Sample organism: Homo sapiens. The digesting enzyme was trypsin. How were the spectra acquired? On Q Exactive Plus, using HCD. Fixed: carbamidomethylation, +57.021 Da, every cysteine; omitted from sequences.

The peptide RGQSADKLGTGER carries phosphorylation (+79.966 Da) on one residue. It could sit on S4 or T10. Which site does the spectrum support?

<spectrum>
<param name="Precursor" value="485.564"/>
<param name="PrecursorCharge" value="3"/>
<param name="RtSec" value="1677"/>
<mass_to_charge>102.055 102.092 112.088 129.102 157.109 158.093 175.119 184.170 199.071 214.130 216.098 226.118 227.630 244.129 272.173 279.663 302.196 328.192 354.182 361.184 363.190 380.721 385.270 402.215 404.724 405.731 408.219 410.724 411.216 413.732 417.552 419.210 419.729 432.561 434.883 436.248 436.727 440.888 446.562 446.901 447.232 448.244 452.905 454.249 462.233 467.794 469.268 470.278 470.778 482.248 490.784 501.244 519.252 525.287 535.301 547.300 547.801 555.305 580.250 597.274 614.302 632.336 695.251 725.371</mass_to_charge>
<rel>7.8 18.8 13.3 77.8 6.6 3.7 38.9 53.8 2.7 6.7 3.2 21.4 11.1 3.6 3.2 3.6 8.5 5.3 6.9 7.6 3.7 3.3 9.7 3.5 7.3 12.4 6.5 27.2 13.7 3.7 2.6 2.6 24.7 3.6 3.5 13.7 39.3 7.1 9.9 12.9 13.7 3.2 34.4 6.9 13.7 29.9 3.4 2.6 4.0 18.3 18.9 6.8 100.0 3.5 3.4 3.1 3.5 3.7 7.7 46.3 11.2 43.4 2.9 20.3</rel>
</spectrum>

The assignment to S4 agrees with y4 at 462.233, y5 at 519.252 and y6 at 632.336, while the assignment to T10 does not. It sits on S4: RGQS[Phospho]ADKLGTGER.

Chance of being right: 99%
Explained peaks: 519.252 is y5; 597.274 is b6-H3PO4; 632.336 is y6; 175.119 is y1; 452.905 is prec-H3PO4^3; 419.729 is b8-H3PO4^2; 725.371 is b7-H3PO4; 482.248 is b5-H3PO4; 462.233 is y4; 112.088 is R-NH3 immonium; 102.055 is E immonium; 361.184 is y3; 501.244 is y5-H2O; 214.130 is b2; 157.109 is y1-H2O; 363.190 is b7-H3PO4^2; 158.093 is y1-NH3; 244.129 is int(DK); 380.721 is y7^2; 448.244 is b9-H3PO4^2; 216.098 is int(GTG); 695.251 is b6